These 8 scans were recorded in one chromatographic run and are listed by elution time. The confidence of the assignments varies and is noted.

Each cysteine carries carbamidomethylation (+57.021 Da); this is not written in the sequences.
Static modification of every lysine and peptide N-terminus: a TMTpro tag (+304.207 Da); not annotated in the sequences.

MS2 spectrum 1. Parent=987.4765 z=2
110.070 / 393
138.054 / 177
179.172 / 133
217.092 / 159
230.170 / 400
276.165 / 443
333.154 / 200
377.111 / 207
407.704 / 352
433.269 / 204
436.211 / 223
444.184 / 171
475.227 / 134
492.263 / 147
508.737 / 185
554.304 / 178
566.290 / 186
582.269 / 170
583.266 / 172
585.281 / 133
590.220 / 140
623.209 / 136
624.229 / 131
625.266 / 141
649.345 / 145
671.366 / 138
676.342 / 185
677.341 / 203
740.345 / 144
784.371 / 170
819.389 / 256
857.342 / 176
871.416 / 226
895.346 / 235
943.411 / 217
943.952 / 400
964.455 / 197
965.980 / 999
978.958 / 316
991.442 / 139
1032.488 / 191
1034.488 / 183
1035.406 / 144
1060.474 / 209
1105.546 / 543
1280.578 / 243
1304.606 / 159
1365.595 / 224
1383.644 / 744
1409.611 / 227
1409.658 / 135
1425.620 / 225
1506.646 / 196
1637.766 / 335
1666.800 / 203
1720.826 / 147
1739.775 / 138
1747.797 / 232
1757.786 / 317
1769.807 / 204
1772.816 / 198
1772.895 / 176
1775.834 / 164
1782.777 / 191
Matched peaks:
y2 +TR	276.165
y4 +CF	583.266
y5 +R[Deamidated]	740.345
b1 +Q	433.269
b3 +DE	677.341
b5 +HG	871.416
b6 +Y	1034.488
y10-NH3	1280.578
y11-NH3	1409.611
b6-H2O++	508.737
b12-NH3	1782.777
a3	649.345
p-NH3++	978.958
H immonium	110.070
Peptide candidates:
  QDEHGYISR[Deamidated]CFTR 85%

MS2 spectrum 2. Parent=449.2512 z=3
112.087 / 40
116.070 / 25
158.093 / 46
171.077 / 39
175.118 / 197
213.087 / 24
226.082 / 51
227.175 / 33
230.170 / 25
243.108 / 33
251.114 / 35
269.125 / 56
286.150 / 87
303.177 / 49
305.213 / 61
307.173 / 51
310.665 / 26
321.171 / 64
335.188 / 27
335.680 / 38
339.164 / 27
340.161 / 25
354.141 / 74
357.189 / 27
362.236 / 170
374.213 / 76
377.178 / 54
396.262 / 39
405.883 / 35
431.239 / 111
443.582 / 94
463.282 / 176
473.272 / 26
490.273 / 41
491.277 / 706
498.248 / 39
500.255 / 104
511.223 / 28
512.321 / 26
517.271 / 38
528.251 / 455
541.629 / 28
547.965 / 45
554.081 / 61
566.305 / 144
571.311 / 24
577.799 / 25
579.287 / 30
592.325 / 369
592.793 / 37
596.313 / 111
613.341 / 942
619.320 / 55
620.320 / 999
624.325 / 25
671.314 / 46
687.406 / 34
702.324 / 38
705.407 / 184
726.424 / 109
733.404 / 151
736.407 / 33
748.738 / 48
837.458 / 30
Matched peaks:
y1 +R	175.118
y2 +Q	303.177
y3 +A	374.213
y4 +G	431.239
y5 +S[Dehydrated]	500.255
y6 +L	613.341
y6++	307.173
y7 +I	726.424
b1 +G	362.236
b2 +E	491.277
b3 +E	620.320
b4 +I	733.404
y1-NH3	158.093
y2-NH3	286.150
y3-NH3	357.189
y6-NH3	596.313
y8-H2O	837.458
b2-H2O	473.272
a2	463.282
a3	592.325
a4	705.407
int(IL)	227.175
R-NH3 immonium	112.087
cleaved tag	305.213
Peptide candidates:
  GEEILS[Dehydrated]GAQR 90%

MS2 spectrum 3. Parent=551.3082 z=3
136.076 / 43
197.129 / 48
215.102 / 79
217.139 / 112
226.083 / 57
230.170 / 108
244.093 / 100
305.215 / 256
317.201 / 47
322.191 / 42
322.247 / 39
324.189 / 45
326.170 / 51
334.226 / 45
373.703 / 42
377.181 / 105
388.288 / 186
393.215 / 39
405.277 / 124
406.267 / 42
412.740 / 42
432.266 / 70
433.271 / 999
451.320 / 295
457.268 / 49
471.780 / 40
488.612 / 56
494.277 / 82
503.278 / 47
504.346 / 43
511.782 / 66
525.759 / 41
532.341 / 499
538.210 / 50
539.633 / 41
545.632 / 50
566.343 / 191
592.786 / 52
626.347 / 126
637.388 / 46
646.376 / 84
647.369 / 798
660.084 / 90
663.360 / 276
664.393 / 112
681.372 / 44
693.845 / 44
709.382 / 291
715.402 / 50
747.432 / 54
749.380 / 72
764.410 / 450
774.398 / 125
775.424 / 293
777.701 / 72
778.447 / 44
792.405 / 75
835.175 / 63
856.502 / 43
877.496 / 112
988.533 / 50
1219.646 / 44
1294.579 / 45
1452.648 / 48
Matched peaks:
y1 +K	451.320
y2 +D	566.343
y3 +N[Ammonia-loss]	663.360
y4 +T	764.410
y5 +L	877.496
y6++ +Q	503.278
y8 +VD	1219.646
b1 +Q	433.271
b2 +V	532.341
b3 +D	647.369
b4 +Q	775.424
y4-H2O++	373.703
y6-NH3	988.533
y6-H2O++	494.277
a1	405.277
a2	504.346
a4	747.432
p-NH3+++	545.632
int(VD)	215.102
int(DQ)	244.093
cleaved tag	305.215
Peptide candidates:
  QVDQLTN[Ammonia-loss]DK 75%

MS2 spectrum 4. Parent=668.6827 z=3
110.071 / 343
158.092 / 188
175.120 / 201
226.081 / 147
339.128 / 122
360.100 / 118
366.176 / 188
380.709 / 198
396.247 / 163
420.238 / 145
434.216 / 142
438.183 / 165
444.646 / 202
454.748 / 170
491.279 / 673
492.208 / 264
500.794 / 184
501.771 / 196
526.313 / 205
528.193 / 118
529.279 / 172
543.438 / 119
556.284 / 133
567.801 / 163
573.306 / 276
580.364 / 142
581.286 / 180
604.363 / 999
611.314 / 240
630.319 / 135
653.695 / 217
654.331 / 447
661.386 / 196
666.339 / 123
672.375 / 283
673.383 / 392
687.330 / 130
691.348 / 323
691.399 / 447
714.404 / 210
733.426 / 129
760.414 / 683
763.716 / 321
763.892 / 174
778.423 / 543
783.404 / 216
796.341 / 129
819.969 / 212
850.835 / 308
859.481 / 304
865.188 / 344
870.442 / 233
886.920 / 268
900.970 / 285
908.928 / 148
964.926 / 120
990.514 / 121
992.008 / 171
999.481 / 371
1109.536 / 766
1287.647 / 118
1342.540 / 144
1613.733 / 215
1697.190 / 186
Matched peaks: no ion series assigned
Peptide candidates: not identified

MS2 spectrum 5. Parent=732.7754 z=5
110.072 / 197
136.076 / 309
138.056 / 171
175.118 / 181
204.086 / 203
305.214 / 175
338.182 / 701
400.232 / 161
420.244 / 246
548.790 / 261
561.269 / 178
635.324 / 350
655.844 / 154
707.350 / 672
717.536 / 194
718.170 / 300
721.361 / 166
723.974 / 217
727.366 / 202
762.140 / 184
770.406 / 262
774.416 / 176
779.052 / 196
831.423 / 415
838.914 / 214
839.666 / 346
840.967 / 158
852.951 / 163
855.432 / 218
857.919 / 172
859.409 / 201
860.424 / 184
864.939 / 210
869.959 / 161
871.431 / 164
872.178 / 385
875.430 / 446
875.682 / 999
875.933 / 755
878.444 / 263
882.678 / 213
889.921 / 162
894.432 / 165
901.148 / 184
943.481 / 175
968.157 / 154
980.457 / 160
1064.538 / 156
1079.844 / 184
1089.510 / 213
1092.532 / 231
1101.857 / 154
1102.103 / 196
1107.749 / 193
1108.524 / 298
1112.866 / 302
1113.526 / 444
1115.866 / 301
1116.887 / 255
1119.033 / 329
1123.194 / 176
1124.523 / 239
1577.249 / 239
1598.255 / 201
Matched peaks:
y1 +R	175.118
y2 +Y	338.182
y11++	838.914
y13+++ +AR	635.324
y15+++ +SE	707.350
b1 +D	420.244
b8++	770.406
b10++ +SE	878.444
y13-H2O++	943.481
Y immonium	136.076
cleaved tag	305.214
Peptide candidates:
  DKEDTQVDSEARPMKDETFGEYR at M+1 55%

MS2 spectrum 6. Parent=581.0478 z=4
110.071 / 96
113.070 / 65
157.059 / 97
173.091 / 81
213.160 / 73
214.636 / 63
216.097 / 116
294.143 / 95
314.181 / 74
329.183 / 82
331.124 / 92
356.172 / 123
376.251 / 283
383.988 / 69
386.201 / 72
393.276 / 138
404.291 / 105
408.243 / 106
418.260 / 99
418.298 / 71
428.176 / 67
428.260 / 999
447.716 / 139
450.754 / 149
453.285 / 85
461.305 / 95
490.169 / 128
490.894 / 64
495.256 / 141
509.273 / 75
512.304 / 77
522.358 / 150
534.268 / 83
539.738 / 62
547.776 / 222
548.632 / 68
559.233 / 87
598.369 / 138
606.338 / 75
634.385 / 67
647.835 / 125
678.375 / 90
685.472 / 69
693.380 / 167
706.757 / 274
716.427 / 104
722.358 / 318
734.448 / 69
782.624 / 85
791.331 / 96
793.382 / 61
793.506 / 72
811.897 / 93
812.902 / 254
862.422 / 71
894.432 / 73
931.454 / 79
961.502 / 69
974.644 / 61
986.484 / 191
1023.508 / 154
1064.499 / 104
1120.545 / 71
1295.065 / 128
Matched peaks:
y4	428.260
y4++	214.636
y9	986.484
b1 +A	376.251
b5	793.382
b6 +T	894.432
y3-NH3	314.181
int(LSQ)	329.183
int(TN[Deamidated]N)	331.124
Peptide candidates:
  ACADATLSQITN[Deamidated]NIDPVGR 20%
  ACADATLSQITNN[Deamidated]IDPVGR 20%
Too few site-determining ions to place the modification firmly.

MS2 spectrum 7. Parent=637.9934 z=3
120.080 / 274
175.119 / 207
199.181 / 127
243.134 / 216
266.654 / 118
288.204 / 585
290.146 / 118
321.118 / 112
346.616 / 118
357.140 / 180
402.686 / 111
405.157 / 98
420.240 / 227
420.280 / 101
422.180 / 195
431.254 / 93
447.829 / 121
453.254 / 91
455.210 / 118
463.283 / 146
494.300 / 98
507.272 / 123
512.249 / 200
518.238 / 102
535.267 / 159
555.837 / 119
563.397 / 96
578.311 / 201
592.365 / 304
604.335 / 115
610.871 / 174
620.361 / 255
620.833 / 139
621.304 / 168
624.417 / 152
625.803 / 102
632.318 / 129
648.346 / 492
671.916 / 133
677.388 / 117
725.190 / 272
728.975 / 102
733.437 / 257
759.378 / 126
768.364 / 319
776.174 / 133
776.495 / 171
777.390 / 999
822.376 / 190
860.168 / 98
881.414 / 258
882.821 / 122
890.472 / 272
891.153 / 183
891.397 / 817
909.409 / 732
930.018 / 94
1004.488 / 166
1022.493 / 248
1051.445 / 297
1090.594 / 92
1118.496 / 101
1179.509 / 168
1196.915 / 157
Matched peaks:
y1 +R	175.119
y3 +CS	422.180
y4 +I	535.267
y5 +I	648.346
y6 +E	777.390
y7 +I	890.472
y9 +SL	1090.594
b2 +GT	463.283
b3 +D	578.311
b5 +ED	822.376
b6 +S	909.409
b7 +L	1022.493
y3-NH3	405.157
y4-NH3	518.238
y6-H2O	759.378
b6-H2O	891.397
b7-H2O	1004.488
a6	881.414
p-NH3+++	632.318
int(IE)	243.134
Peptide candidates:
  GTDEDSLIEIICSR 99%

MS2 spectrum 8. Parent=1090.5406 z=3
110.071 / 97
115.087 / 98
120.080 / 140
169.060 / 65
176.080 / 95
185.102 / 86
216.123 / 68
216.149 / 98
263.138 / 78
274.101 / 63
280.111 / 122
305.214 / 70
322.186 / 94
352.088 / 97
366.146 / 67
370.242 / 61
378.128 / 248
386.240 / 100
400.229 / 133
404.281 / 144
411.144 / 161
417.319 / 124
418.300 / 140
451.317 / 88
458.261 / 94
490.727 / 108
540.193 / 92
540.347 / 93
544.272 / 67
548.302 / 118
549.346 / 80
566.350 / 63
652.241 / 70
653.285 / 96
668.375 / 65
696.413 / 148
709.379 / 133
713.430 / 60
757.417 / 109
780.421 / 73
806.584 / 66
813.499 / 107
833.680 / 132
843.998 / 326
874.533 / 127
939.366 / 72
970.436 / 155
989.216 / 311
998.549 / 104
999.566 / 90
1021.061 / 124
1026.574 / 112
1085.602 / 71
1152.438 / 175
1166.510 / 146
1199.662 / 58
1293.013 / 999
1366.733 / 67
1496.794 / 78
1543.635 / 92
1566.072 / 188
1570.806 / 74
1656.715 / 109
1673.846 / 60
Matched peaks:
y1 +K	451.317
y2 +D	566.350
y6	998.549
b2 +EN	548.302
b8	1166.510
b11 +FDD	1543.635
b12 +L	1656.715
F immonium	120.080
cleaved tag	305.214
Peptide candidates:
  ENSEESGEFDDLVSALRSGEVFDK at M+2 80%

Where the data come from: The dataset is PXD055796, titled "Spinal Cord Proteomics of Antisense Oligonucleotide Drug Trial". Sampled organism(s): Homo sapiens. Conditions of this sample: run type: fraction series; material: spinal cord tissue; extract: high-pH reversed-phase peptide fraction; fraction: 54. Digested with trypsin. Acquisition: HCD on Orbitrap Astral.